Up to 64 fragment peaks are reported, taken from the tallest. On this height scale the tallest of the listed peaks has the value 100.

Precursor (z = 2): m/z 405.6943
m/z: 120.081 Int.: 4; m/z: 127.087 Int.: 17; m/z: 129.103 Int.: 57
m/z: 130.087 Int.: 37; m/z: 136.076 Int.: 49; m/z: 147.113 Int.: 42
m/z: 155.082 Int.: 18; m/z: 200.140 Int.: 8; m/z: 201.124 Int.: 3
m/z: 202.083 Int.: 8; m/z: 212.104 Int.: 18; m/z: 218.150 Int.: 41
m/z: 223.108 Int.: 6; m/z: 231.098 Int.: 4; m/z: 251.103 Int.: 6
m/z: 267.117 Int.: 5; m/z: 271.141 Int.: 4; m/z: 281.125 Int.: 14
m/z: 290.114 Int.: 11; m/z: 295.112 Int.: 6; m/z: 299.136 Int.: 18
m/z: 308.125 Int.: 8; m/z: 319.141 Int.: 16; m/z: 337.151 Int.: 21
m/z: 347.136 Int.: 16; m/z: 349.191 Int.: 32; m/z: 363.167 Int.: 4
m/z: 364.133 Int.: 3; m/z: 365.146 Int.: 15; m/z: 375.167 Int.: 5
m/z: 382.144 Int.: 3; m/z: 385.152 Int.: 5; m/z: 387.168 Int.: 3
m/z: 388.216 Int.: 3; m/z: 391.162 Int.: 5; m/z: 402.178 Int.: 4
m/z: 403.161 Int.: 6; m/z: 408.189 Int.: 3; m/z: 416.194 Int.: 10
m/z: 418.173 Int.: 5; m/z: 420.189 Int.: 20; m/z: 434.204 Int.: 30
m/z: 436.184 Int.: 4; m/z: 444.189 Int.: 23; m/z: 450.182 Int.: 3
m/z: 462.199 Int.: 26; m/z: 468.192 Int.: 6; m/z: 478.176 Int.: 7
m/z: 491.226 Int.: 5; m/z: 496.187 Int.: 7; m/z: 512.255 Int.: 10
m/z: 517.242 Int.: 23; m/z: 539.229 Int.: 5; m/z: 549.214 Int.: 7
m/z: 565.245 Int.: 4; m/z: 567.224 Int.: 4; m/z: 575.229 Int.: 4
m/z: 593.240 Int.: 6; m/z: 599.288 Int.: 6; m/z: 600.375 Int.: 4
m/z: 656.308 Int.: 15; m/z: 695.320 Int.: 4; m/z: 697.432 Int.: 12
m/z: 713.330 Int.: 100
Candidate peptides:
#1 PGGSYMAK (99%)
Formula: C35H55N9O11S | Theoretical neutral mass: 809.3742 Da | Precursor error: -0.2 ppm | Intensity explained: 75% | Bonds covered: 7 of 7 | Organism: Homo sapiens | Precursor neutral mass: 809.374 Da | Residues the ladder does not order: none
Annotated peaks: a2 (127.09); y1-H2O (129.10); y1-NH3 (130.09); imm Y (136.08); y1 (147.11); b2 (155.08); y2-H2O (200.14); y2-NH3 (201.12); internal-GGS (202.08); b3 (212.10); y2 (218.15); internal-SY-CO (223.11); internal-SY (251.10); internal-YM-CO (267.12); a4 (271.14); b4-H2O (281.13); internal-GSY-H2O (290.11); internal-YM (295.11); b4 (299.14); internal-GSY (308.13); y3 (349.19); internal-SYM-H2O (364.13); internal-GGSY (365.15); internal-SYM (382.14); a5 (434.20); b5-H2O (444.19); b5 (462.20); y4 (512.26); a6 (565.25); b6-H2O (575.23); b6 (593.24); y5 (599.29); y6 (656.31); y7-H2O (695.32); y7 (713.33)

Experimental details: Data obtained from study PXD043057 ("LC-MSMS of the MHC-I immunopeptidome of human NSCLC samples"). Sampled organism(s): Homo sapiens. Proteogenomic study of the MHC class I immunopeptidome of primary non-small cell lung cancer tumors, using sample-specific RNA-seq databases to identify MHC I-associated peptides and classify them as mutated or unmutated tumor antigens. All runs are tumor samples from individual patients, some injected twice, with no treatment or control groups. The peptides went into the measurement without being digested by a protease. Spectrometer: orbitrap.